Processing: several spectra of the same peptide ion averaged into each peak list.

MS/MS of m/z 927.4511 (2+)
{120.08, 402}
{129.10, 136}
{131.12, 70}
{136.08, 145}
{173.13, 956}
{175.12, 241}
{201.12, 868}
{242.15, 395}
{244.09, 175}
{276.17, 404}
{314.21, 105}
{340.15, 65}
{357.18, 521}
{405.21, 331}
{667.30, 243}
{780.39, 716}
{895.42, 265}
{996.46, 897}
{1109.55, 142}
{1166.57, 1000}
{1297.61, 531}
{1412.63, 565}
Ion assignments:
| m/z | ion |
|---|---|
| 175.12 | y1 |
| 276.17 | y2 |
| 405.21 | y3 |
| 667.30 | y5 |
| 780.39 | y6 |
| 895.42 | y7 |
| 996.46 | y8 |
| 1109.55 | y9 |
| 1166.57 | y10 |
| 1297.61 | y11 |
| 1412.63 | y12 |
| 201.12 | b2 |
| 314.21 | b3 |
| 173.13 | a2 |
| 242.15 | int(LQ) |
| 244.09 | int(QD) |
| 357.18 | int(LQD) |
| 120.08 | Imm-F |
Best match: SILQDMGITDIFDETR (99%)
Modified residues: none | Formula: C79H128N20O29S | Monoisotopic mass: 1852.8877 Da | Bonds covered: 13 of 15 | Protein: Serpin B12 (SERPINB12, Q96P63) | Residues: 312-327 | Species: Homo sapiens

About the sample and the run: Sample source (organism): Homo sapiens. MS/MS fragmentation: HCD.